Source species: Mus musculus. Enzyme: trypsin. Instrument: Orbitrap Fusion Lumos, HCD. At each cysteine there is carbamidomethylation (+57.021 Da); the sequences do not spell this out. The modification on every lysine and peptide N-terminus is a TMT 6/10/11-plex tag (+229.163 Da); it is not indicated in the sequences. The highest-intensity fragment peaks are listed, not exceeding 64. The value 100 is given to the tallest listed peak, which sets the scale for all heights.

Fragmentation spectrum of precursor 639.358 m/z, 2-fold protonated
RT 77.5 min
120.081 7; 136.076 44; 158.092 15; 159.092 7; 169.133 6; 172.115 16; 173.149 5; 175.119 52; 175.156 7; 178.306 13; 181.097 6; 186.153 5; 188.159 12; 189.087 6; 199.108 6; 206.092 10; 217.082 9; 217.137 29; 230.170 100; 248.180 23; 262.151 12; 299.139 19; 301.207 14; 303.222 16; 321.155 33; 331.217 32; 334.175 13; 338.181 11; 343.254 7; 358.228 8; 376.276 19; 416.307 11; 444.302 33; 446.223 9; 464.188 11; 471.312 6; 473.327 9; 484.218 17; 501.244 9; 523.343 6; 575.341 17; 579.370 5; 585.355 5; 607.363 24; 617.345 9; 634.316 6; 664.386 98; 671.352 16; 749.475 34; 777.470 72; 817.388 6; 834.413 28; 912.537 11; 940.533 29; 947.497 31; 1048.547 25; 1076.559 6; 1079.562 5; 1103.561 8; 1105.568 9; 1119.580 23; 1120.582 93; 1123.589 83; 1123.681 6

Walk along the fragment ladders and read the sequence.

The neutral mass is 1276.701 Da for the 2+ precursor at m/z 639.358.

y ladder (C-terminus first), start = water + proton (19.018):
y1 175.119: +156.101 = R
y2 338.181: +163.062 = Y
y3 501.244: +163.063 = Y
y5 671.352: +170.108 = possibly A + V, or G + L/I (order not shown)
y6 834.413: +163.061 = Y
y7 947.497: +113.084 = L/I
The whole peptide (MH+) lies 330.21 above the last y ion, matching T with the terminal +229.16

b ladder (N-terminus first), start = proton (1.007):
b1 331.217: +330.210 = T with the terminal +229.16
b2 444.302: +113.085 = L/I
b3 607.363: +163.061 = Y
b4 664.386: +57.023 = G
b5 777.470: +113.084 = L/I
b6 940.533: +163.063 = Y
Last b ion to whole peptide (MH+, less water): 319.17 = possibly R + Y (order not shown)

Match: TLYGIYYR, calculated mass 1276.702 Da. Caveat: nothing in these steps tells L from I.

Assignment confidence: almost certain, 99%
Peak labels:
m/z 136.076: imm Y
m/z 158.092: y(1)-NH3
m/z 175.119: y(1)
m/z 230.170: cleaved tag
m/z 303.222: a(1)
m/z 321.155: y(2)-NH3
m/z 331.217: b(1)
m/z 334.175: internal-LYG
m/z 338.181: y(2)
m/z 416.307: a(2)
m/z 444.302: b(2)
m/z 484.218: y(3)-NH3
m/z 501.244: y(3)
m/z 579.370: a(3)
m/z 607.363: b(3)
m/z 664.386: b(4)
m/z 671.352: y(5)
m/z 749.475: a(5)
m/z 777.470: b(5)
m/z 817.388: y(6)-NH3
m/z 834.413: y(6)
m/z 912.537: a(6)
m/z 940.533: b(6)
m/z 947.497: y(7)